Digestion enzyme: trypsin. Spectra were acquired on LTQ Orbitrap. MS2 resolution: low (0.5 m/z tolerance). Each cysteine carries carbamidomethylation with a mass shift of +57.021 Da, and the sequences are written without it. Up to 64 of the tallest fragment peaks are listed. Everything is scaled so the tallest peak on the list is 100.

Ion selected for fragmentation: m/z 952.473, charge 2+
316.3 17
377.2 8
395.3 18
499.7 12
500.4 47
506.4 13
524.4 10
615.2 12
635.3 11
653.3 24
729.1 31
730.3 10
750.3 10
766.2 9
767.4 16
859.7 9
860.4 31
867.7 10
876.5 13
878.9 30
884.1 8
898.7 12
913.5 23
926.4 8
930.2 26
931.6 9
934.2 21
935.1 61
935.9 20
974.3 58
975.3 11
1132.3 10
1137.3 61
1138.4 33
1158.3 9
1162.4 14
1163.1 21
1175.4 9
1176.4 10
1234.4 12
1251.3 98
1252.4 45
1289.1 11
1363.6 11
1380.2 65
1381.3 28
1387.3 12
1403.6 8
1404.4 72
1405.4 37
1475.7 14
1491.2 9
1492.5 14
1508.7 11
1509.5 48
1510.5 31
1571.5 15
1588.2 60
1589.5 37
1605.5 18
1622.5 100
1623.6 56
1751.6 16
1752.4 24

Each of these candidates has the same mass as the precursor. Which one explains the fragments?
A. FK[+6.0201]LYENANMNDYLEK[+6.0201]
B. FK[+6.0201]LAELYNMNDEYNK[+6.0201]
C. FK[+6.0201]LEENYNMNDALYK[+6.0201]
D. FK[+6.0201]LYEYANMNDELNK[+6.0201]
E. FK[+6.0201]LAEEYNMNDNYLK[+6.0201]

Option C: FK[+6.0201]LEENYNMNDALYK[+6.0201]. Ion types: b and y; matched: 6 for A, 6 for B, 23 for C, 6 for D and 8 for E.

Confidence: confident, 99%
Peak annotations:
- b3-H2O, 377.2
- y4, 500.4
- y5, 615.2
- b5-H2O, 635.3
- b5, 653.3
- y6, 729.1
- y6 isotope, 730.3
- b6-NH3, 750.3
- b6, 767.4
- y7, 860.4
- y14²⁺, 878.9
- b7, 930.2
- y8, 974.3
- y8 isotope, 975.3
- y9, 1137.3
- y9 isotope, 1138.4
- b9-NH3, 1158.3
- b9, 1175.4
- y10-NH3, 1234.4
- y10, 1251.3
- y10 isotope, 1252.4
- b10, 1289.1
- y11, 1380.2
- y11 isotope, 1381.3
- b11-NH3, 1387.3
- b11, 1404.4
- b11 isotope, 1405.4
- y12-NH3, 1492.5
- y12, 1509.5
- y12 isotope, 1510.5
- b13-NH3, 1571.5
- y13-NH3, 1605.5
- y13, 1622.5
- y13 isotope, 1623.6
- b14, 1751.6